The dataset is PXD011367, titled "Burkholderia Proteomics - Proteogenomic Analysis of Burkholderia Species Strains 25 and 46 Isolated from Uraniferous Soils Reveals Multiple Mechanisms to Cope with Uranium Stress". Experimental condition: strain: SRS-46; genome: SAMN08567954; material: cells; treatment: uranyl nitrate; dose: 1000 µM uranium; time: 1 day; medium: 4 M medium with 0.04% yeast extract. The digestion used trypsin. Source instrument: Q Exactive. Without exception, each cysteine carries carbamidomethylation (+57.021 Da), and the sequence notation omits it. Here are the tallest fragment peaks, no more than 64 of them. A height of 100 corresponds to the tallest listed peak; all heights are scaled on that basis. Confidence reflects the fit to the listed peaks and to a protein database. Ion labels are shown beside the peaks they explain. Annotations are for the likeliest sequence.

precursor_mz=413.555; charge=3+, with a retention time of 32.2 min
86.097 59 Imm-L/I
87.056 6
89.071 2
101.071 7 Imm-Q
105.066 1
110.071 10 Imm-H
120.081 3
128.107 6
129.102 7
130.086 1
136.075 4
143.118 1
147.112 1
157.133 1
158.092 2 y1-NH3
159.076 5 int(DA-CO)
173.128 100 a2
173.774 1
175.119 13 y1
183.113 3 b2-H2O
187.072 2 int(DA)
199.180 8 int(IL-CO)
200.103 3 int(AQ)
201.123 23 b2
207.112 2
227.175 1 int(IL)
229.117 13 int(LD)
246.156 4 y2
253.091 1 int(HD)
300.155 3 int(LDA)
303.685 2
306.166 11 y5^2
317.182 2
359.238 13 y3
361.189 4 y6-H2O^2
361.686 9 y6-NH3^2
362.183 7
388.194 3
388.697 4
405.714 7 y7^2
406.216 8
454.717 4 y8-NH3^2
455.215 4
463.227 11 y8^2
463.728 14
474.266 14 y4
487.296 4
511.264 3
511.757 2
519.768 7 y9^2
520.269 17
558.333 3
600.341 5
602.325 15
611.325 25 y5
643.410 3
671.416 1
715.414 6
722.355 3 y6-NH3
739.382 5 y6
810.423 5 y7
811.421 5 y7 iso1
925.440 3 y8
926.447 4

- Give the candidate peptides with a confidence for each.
  SILDAQHDIAR
ID confidence: confident

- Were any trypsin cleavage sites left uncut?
  Zero.

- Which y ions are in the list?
  y1, y2, y3, y4, y5, y6, y7, y8 and y9.

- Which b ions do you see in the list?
  b2.

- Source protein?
  Phosphoenolpyruvate carboxylase (ppc, A0AA88Z659, Burkholderia cepacia), residues 227 to 237 (not unique: other genes encoding it, 1).